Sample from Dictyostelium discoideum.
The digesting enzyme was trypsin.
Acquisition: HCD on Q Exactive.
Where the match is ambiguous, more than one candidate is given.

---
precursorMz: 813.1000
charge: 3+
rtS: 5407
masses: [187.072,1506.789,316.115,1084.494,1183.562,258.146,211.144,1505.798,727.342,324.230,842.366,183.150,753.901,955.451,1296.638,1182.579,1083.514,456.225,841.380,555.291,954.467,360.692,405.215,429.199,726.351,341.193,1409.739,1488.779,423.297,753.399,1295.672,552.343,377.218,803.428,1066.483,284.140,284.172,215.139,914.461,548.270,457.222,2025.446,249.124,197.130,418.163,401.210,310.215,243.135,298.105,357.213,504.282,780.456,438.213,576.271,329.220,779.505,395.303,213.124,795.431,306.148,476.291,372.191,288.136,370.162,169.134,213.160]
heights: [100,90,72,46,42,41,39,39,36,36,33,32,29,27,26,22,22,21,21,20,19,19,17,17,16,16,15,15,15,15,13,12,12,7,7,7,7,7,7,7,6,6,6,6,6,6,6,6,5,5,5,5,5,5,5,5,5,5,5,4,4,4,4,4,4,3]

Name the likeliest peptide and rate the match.
GEELFTGVVPILVELDGDVNGHK
Probability: 0.99
Lower-ranked matches: none

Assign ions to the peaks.
187.072 is b2, 316.115 is b3, 258.146 is TGV internal, 1505.798 is y14, 324.230 is PIL internal, 1182.579 is y11, 1083.514 is y10, 841.380 is y8, 954.467 is y9, 405.215 is FTGV internal, 429.199 is b4, 726.351 is y7, 341.193 is y3, 1488.779 is y14-NH3, 423.297 is VPIL internal, 753.399 is y14^2, 1295.672 is y12, 552.343 is PILVE internal, 1066.483 is y10-NH3, 284.172 is y2, 914.461 is b9-H2O, 548.270 is a5, 310.215 is VPI internal, 298.105 is b3-H2O, 357.213 is TGVV internal, 438.213 is y4-NH3, 576.271 is b5, 306.148 is FTG internal, 288.136 is FTG-H2O internal

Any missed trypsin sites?
It has none.